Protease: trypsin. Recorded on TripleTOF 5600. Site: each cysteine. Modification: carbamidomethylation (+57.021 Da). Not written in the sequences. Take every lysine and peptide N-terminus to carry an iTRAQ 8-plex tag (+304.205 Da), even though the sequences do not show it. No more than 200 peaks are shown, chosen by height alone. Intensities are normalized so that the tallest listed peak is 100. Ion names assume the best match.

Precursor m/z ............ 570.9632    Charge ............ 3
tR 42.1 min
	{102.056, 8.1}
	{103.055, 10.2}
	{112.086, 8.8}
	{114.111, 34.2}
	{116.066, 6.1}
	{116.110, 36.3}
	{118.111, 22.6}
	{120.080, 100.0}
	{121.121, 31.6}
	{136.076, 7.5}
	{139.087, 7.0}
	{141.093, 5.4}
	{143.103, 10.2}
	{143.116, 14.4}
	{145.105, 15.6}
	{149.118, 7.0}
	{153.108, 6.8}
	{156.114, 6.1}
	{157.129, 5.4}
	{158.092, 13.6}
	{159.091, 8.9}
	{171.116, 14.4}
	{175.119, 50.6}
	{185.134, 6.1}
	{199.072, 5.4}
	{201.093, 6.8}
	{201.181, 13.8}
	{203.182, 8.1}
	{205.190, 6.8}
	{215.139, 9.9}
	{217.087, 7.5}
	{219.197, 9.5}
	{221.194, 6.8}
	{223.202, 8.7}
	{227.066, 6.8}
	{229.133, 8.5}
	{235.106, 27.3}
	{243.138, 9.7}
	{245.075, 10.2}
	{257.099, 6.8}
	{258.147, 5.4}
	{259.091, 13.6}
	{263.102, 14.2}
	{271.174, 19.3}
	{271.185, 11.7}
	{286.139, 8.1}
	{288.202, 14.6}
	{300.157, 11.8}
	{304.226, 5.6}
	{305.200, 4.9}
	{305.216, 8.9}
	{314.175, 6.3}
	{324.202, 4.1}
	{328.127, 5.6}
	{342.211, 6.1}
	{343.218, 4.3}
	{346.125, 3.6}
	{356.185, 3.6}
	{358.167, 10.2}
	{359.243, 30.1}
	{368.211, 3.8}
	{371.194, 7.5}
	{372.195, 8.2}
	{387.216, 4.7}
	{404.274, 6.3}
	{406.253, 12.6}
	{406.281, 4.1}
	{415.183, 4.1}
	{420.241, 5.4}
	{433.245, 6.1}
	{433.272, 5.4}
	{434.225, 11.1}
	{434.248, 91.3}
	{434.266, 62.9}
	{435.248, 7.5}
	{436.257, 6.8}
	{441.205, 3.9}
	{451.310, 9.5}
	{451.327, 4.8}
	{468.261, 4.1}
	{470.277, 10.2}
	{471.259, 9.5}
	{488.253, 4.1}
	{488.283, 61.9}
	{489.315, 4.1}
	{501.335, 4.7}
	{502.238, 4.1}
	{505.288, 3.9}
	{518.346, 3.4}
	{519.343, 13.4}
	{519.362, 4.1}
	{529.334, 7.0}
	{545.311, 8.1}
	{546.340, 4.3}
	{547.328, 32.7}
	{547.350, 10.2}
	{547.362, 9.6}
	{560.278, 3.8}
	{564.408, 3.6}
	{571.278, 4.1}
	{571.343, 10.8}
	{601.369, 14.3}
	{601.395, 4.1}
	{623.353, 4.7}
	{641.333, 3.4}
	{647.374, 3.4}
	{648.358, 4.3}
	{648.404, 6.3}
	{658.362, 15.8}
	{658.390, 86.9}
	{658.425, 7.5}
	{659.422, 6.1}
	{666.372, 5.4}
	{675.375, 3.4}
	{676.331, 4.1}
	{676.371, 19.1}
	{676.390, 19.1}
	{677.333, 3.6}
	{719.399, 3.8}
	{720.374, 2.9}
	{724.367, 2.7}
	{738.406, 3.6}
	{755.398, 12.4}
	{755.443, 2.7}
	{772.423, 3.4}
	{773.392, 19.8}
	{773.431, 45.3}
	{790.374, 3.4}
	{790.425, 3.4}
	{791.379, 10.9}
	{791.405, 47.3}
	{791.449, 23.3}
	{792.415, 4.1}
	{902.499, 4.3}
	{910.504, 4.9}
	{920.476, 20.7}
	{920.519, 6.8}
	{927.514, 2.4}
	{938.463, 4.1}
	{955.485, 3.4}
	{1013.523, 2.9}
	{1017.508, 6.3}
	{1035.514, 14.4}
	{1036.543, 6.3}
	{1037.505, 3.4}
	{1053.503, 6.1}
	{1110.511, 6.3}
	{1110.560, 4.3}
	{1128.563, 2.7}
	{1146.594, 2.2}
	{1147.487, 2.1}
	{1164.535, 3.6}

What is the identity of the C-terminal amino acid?
Arginine [R].

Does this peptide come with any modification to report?
None to report.

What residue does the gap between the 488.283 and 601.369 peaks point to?
The gap comes to 113.086. The residue that fits is leucine or isoleucine (L/I), residue mass 113.084.

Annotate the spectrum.
y1+ (175.12), y2+ (288.20), y3+ (359.24), y4+ (488.28), y5+ (601.37), y6+ (658.39), y7++ (387.22), y8+ (920.48), y9+ (1035.51), y10+ (1164.54), b1+ (434.25), b2+ (547.35), b3+ (676.39), b4+ (791.41), b5+ (938.46), b6+ (1053.50), b7+ (1110.51), y1-NH3+ (158.09), y2-NH3+ (271.17), y3-NH3+ (342.21), y4-H2O+ (470.28), y4-NH3+ (471.26), y7-H2O+ (755.40), y9-H2O+ (1017.51), b2-H2O+ (529.33), b3-H2O+ (658.36), b4-H2O+ (773.39), a1+ (406.25), a2+ (519.34), int(ED-H2O) (227.07), int(DF-CO) (235.11), int(ED) (245.08), int(DF) (263.10), int(DGL) (286.14), int(GLE) (300.16), int(GLEA) (371.19), int(DGLE) (415.18), E immonium (102.06), R-NH3 immonium (112.09), reporter (114.11), reporter (116.11), reporter (118.11), reporter (121.12), b1+ isotope (435.25), b4+ isotope (792.42)

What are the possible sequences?
  EIEDFDGLEALR 99%

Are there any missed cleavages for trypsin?
No, none.

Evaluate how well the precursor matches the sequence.
Referenced to the computed m/z of 570.9666, the error is -5.9 ppm.

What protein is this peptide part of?
Ran-GTPase activating protein 1 C-terminal domain-containing protein (RANGAP1, A0ABI8AEX2), residues 78 to 89.